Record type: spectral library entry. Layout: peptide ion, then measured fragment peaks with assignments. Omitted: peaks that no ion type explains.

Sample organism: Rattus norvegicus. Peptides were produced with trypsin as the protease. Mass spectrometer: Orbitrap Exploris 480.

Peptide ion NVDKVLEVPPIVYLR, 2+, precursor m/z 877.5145
136.076 ; intensité 107 (immonium Y)
175.119 ; intensité 242 (y1)
186.124 ; intensité 244 (a2)
214.119 ; intensité 219 (b2)
244.129 ; intensité 324 (internal-DK)
329.147 ; intensité 128 (b3)
343.198 ; intensité 68 (internal-VDK)
457.242 ; intensité 93 (b4)
528.315 ; intensité 67 (a5)
556.309 ; intensité 295 (b5)
669.395 ; intensité 96 (b6)
798.435 ; intensité 53 (b7)
857.524 ; intensité 1000 (y7)
897.509 ; intensité 70 (b8)
956.592 ; intensité 323 (y8)
1085.636 ; intensité 406 (y9)
1198.720 ; intensité 716 (y10)
1297.787 ; intensité 334 (y11)
1540.906 ; intensité 58 (y13)
Confidence: 0.99